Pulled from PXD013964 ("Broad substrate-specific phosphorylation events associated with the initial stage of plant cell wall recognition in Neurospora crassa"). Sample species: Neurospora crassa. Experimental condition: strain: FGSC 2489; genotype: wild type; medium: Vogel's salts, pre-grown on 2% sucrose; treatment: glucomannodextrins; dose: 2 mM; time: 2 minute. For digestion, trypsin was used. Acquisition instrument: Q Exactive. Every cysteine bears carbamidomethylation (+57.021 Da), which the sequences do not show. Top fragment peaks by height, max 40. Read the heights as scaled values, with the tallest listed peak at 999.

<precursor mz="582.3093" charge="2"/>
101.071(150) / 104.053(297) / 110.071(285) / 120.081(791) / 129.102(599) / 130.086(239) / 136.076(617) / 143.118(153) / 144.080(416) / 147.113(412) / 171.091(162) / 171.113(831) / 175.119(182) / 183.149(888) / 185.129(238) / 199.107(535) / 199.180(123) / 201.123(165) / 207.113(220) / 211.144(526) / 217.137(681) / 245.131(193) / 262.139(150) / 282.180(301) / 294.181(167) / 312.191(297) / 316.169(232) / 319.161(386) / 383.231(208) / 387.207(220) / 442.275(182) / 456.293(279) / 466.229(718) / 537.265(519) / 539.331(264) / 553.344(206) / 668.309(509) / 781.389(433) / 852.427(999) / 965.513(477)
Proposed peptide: TPLALMAFGDK [0.99]
Formula: C53H86N12O15S; Monoisotopic mass: 1162.6056 Da; Mass error: -1.4 ppm; Share of listed intensity explained: 78%; Bond coverage: 9 of 10; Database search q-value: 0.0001; Protein match: Beta-apo-4'-carotenal oxygenase (ylo-1, Q1K615); Location: 379-389; Precursor neutral mass: 1162.604 Da; Order not fixed by the main ion series: T1-P2
Ions assigned: 852.43 = y8, 183.15 = PL-CO internal, 171.11 = a2, 120.08 = immonium F, 466.23 = y4, 217.14 = LM-CO internal, 129.10 = y1-H2O, 199.11 = b2, 211.14 = PL internal, 537.27 = y5, 668.31 = y6, 965.51 = y9, 781.39 = y7, 147.11 = y1, 319.16 = y3, 282.18 = PLA internal, 104.05 = immonium M, 312.19 = b3, 130.09 = y1-NH3, 185.13 = LA internal, 316.17 = ALM internal, 387.21 = ALMA internal, 383.23 = b4, 245.13 = LM internal, 294.18 = b3-H2O, 262.14 = y2